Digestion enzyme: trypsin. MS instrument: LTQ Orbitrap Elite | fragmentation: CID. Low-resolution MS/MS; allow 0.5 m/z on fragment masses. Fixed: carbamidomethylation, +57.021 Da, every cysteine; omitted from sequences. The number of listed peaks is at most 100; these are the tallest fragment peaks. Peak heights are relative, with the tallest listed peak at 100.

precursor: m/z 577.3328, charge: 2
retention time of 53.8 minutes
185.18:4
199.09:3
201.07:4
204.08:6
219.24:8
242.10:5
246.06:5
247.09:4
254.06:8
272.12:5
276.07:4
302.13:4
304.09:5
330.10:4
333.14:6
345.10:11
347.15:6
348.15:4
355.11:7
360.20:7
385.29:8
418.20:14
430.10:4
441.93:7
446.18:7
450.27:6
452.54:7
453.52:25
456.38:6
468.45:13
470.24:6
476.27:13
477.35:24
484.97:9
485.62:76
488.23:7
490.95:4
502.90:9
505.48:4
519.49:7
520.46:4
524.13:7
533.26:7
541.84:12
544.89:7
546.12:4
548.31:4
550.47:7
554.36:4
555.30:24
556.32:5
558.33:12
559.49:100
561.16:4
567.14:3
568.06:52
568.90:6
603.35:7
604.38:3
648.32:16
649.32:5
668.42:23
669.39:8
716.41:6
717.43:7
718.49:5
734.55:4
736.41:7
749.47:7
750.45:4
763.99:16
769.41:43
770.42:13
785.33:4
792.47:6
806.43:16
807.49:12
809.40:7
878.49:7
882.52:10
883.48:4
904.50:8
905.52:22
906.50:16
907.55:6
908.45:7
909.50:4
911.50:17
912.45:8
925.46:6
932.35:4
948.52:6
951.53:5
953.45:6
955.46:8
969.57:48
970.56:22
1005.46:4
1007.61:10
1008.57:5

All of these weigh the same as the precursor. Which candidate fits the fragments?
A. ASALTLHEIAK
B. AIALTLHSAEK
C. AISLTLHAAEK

(C)
Matched ions (b and y): 4 for A, 11 for B and 18 for C.

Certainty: very strong, 99%
Fragment ions: 185.18 = b2, 254.06 = b3-H2O, 272.12 = b3, 347.15 = y3, 385.29 = b4, 418.20 = y4, 476.27 = y9-H2O++, 485.62 = y9++, 541.84 = y10++, 555.30 = y5, 556.32 = y5 M+1, 568.06 = parent-H2O++, 668.42 = y6, 669.39 = y6 M+1, 736.41 = b7, 769.41 = y7, 770.42 = y7 M+1, 807.49 = b8, 878.49 = b9, 882.52 = y8, 883.48 = y8 M+1, 951.53 = y9-H2O, 969.57 = y9, 970.56 = y9 M+1, 1007.61 = b10, 1008.57 = b10 M+1